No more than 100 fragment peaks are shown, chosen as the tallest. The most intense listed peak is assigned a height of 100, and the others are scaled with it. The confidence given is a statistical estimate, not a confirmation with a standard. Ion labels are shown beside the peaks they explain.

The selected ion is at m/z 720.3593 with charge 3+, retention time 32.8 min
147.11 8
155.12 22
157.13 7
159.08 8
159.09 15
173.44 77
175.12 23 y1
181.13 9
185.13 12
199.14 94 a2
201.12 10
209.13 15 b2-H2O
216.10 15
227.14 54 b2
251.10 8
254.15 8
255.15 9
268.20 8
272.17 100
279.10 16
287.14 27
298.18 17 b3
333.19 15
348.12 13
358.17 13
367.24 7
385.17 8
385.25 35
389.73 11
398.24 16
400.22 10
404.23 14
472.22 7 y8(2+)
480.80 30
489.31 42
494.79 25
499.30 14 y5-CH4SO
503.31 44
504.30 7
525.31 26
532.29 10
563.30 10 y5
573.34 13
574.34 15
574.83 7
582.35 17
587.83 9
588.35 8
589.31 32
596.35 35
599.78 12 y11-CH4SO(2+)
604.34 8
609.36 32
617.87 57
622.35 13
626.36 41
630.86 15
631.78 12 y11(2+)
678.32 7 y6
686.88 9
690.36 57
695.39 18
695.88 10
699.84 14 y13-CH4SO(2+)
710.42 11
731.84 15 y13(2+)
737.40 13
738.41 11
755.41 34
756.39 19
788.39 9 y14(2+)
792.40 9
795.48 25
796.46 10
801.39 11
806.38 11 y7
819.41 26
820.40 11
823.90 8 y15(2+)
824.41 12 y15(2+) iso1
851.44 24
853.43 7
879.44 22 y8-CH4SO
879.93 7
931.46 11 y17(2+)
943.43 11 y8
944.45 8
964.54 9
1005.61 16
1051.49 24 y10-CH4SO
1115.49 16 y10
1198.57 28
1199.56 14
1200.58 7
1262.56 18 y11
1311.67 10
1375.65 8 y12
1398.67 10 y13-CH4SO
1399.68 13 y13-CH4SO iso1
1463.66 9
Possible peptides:
* [Acetyl]-ALASQALSIFGDHQDVM[Oxidation]AAR [0.85]
Modifications: acetylation on the N-terminus and oxidation on M17
Monoisotopic mass: 2158.0477 Da
Error: +3.9 ppm
Matched intensity: 25%
Protein match: Pyruvate:ferredoxin oxidoreductase (pfo, Q183B6)
Position in protein: 115-134
Organism: Clostridioides difficile
Residues the ladder does not order: A1-L2, S4-Q5, G11-D12, V16-A19

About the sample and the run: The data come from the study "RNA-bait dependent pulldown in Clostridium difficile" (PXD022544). The sample material stems from Clostridioides difficile 630. Cleaved with trypsin. Instrument = Orbitrap Fusion; fragmentation = HCD.